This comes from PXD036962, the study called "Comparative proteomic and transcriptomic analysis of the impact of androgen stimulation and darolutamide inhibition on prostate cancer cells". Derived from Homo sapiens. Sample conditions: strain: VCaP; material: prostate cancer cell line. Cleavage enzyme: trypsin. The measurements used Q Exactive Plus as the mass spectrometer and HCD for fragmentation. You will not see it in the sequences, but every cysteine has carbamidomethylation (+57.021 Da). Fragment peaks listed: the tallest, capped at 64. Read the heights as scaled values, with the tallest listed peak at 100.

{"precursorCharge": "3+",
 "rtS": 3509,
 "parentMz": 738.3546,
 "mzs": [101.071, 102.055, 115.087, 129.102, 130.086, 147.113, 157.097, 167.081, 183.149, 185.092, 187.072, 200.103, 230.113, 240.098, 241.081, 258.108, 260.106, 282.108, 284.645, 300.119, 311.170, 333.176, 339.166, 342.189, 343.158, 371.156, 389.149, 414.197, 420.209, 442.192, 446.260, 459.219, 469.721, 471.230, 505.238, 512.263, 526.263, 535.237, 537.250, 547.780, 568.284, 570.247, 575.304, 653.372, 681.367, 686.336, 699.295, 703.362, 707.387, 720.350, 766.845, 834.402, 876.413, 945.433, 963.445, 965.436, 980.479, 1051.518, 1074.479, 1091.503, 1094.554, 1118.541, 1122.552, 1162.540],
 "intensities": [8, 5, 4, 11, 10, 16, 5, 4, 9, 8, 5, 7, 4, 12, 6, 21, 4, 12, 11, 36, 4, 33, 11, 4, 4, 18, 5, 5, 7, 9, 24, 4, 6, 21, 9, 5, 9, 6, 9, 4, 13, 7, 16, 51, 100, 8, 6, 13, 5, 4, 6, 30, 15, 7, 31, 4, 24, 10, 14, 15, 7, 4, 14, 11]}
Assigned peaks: y1 = 147.11 | y3 = 333.18 | y4 = 446.26 | y5 = 575.30 | y6 = 703.36 | y7 = 834.40 | y8 = 963.45 | y9 = 1091.50 | y10 = 1162.54 | y14^2 = 766.85 | b3 = 342.19 | b4 = 471.23 | b5 = 568.28 | b5^2 = 284.65 | b6 = 681.37 | b9 = 980.48 | b10 = 1051.52 | b10^2 = 526.26 | b11 = 1122.55 | y1-H2O = 129.10 | y1-NH3 = 130.09 | y6-NH3 = 686.34 | y8-H2O = 945.43 | y9-NH3 = 1074.48 | y9-H2O^2 = 537.25 | a6 = 653.37 | a11 = 1094.55 | internal PS-CO = 157.10 | internal PS-H2O = 167.08 | internal PS = 185.09 | internal DA = 187.07 | internal AQ = 200.10 | internal QE-CO = 230.11 | internal QE-H2O = 240.10 | internal QE = 258.11 | internal MQ = 260.11 | internal PSD-H2O = 282.11 | internal PSD = 300.12 | internal PSDA = 371.16 | internal QEM = 389.15 | internal PSDAA = 442.19 | internal PSDAAQ = 570.25 | imm. Q = 101.07 | imm. E = 102.06
Best hit: GRQEPIPSDAAQEMQELGEK (prob. 0.99)
Monoisotopic mass: 2212.0430 Da | Precursor mass error: -0.5 ppm | Intensity explained: 85% | Cleavages seen: 14 of 19 | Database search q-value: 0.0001 | Protein: FYVE and coiled-coil domain-containing protein 1 (FYCO1, Q9BQS8) | Position in protein: 387-406 | Precursor neutral mass: 2212.042 Da